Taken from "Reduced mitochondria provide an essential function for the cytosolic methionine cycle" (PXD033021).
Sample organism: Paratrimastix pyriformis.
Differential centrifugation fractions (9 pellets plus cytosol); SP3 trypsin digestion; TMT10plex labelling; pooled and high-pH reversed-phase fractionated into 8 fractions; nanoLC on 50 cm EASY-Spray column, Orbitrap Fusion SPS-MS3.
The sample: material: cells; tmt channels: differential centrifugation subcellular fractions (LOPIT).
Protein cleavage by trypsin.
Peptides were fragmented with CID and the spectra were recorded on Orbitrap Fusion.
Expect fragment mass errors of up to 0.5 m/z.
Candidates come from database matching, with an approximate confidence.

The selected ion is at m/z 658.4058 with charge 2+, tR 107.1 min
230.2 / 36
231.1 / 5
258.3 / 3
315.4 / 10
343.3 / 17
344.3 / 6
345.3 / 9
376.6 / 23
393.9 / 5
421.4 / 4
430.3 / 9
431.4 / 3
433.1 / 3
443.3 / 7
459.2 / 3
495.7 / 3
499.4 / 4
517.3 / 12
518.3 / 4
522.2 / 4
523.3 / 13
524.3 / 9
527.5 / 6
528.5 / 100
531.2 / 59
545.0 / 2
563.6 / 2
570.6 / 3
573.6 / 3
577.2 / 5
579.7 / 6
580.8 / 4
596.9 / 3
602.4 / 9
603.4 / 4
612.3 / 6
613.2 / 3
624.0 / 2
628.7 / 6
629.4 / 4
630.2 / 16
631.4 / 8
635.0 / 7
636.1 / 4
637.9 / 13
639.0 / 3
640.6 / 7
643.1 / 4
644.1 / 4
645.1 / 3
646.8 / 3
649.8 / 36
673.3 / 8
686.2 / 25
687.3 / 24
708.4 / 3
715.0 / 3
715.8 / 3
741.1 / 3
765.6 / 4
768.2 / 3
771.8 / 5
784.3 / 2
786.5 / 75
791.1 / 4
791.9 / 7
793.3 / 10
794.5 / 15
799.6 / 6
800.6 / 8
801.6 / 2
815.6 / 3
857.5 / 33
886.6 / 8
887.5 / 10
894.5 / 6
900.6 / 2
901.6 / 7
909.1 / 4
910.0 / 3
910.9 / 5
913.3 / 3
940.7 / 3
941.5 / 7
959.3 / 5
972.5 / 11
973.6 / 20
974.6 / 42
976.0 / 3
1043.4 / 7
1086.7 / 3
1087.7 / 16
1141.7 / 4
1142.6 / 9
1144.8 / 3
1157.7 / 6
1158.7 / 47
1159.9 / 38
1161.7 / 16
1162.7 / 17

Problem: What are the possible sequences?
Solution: [TMT6plex]-ISSIYFK[TMT6plex] (confidence 0.99)

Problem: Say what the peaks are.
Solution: 315.4 (a1), 343.3 (b1), 430.3 (b2), 431.4 (b2 M+1), 517.3 (b3), 518.3 (b3 M+1), 523.3 (y2), 602.4 (a4), 612.3 (b4-H2O), 613.2 (b4-H2O M+1), 630.2 (b4), 631.4 (b4 M+1), 649.8 (parent-H2O^2+), 686.2 (y3), 793.3 (b5), 886.6 (y5), 973.6 (y6)

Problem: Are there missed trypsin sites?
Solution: Missed cleavages: none.

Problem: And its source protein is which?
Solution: Kinesin-like protein (PAPYR_8701, A0ABQ8UFJ9), residues 949 to 955.